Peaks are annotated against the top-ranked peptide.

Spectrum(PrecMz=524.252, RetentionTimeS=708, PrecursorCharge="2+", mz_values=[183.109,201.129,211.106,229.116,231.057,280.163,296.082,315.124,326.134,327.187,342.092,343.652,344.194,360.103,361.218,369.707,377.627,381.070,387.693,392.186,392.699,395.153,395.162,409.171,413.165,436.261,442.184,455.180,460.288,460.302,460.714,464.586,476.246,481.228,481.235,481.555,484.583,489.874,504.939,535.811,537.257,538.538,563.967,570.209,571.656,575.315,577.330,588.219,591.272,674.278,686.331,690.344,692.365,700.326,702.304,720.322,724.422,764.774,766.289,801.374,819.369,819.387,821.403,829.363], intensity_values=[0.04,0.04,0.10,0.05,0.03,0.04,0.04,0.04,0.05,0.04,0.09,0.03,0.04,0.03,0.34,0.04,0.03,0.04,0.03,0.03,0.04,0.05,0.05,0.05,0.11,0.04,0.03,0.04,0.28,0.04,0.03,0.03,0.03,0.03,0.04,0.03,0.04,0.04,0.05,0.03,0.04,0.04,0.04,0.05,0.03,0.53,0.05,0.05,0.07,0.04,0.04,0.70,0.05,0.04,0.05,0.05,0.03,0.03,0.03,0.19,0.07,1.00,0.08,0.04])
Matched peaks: b2-H2O (211.106), b2 (229.116), internal-EDD-H2O (342.092), y3-NH3 (344.194), internal-EDD (360.103), y3 (361.218), b4-H2O (455.180), y4 (460.288), b5-H2O (570.209), y5 (575.315), b5 (588.219), y6 (690.344), y7-H2O (801.374), y7 (819.387)
Sequences that fit:
1) EVEDDVSRV, high
Modifications: none
Calculated monoisotopic mass: 1046.4880 Da
Bond coverage: 5 of 8
Protein: Chymotrypsin-like elastase family member 2A (Cela2a, P05208)
Residues: 23-31
Neutral mass: 1046.489 Da

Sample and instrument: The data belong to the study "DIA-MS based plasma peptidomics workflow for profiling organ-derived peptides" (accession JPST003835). The sample analysed here came from Mus musculus. Recorded for this sample: material: pancreas; extract: endogenous peptide extract. Digestion protocol: none (no protease). Measurements were performed with timsTOF HT as the instrument.